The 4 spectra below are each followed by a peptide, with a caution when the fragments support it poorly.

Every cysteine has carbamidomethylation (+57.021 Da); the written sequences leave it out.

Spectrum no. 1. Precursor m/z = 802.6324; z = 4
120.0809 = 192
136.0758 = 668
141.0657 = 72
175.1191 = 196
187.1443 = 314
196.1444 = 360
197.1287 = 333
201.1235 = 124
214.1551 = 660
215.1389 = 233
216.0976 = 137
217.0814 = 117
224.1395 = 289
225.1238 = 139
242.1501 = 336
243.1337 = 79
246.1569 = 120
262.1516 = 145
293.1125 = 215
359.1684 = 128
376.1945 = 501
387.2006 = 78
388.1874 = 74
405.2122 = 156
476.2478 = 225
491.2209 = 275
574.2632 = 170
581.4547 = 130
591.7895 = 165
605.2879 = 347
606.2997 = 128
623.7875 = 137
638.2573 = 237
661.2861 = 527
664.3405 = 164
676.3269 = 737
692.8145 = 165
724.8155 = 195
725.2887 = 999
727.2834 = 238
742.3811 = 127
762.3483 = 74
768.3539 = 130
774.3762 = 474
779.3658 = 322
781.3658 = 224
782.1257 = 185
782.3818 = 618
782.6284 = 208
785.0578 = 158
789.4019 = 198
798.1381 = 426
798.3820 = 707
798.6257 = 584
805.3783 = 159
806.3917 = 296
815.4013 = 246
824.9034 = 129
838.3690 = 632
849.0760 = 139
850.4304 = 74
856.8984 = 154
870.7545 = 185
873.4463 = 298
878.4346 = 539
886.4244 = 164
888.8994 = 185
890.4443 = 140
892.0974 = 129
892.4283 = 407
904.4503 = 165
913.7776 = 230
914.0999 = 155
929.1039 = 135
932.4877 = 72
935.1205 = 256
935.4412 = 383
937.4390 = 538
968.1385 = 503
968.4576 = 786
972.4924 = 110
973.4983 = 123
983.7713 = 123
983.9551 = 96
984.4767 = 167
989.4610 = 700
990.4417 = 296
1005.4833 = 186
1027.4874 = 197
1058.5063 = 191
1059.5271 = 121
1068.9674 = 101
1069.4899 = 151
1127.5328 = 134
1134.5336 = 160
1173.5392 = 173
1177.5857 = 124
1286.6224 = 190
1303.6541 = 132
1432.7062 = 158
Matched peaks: none
Putative peptide: not identified

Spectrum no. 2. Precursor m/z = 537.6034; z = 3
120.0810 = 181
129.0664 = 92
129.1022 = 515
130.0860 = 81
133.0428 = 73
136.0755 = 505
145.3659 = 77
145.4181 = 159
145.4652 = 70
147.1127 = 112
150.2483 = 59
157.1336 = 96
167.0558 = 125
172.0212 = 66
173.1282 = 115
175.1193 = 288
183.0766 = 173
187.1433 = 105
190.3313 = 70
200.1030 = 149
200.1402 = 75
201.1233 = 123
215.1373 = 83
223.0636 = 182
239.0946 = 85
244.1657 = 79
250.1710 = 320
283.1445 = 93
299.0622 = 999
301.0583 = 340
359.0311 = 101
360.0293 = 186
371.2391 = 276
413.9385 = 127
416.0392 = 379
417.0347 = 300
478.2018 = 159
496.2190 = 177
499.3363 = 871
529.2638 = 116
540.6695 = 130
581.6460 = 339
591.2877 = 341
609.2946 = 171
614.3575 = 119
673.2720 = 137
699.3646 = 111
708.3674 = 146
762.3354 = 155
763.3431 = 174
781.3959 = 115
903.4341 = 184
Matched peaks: 129.1022: y1-H2O; 130.0860: y1-NH3; 133.0428: C(cam) immonium; 147.1127: y1; 183.0766: b2-H2O; 250.1710: y4²⁺; 478.2018: b5-H2O; 496.2190: b5; 499.3363: y4; 591.2877: b6-H2O; 609.2946: b6; 614.3575: y5; 708.3674: b7; 903.4341: y7
Putative peptide: [Acetyl]-ASAHSIVECDPVRK, probability 40%

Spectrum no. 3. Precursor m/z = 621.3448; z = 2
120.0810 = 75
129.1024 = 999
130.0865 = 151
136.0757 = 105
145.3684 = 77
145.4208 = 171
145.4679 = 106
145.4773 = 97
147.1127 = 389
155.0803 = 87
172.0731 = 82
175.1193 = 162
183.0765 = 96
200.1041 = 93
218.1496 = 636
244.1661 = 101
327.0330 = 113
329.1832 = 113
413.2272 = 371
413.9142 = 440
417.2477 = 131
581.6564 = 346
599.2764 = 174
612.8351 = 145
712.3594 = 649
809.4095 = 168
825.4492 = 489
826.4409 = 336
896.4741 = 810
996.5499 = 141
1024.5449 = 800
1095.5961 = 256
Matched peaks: 129.1024: y1-H2O; 130.0865: y1-NH3; 147.1127: y1; 200.1041: int. AQ; 218.1496: y2; 329.1832: y3-NH3; 413.2272: b7²⁺; 417.2477: y4; 599.2764: b5; 612.8351: prec-NH3²⁺; 712.3594: b6; 825.4492: b7; 896.4741: b8; 996.5499: a9; 1024.5449: b9; 1095.5961: b10
Putative peptide: [Delta:H(2)C(2)]-ASREEILAQAK, probability 65%

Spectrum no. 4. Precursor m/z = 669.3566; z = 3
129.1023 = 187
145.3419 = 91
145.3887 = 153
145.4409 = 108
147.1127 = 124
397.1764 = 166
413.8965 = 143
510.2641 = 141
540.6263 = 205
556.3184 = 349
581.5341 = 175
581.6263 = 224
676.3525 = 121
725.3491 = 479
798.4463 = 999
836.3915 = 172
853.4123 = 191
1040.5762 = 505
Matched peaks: 129.1023: y1-H2O; 147.1127: y1; 397.1764: y3; 510.2641: y4; 556.3184: b5; 725.3491: y6; 798.4463: b7; 836.3915: y7-NH3; 853.4123: y7; 1040.5762: b9
Putative peptide: RTLQGLEIELQSQLSM[Dioxidation]K, probability 45% or RTIQGLEIELQSQLSM[Dioxidation]K, probability 45%
These differ only by I and L, which have the same mass.

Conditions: The sample is from Homo sapiens. Sample details: strain: Caco2; material: cell lysate immunoprecipitate; genotype: RAB11 knockdown; treatment: anti-KIF11 immunoprecipitation. Digestion: trypsin. For these measurements the instrument was Q Exactive HF and fragmentation was done by HCD.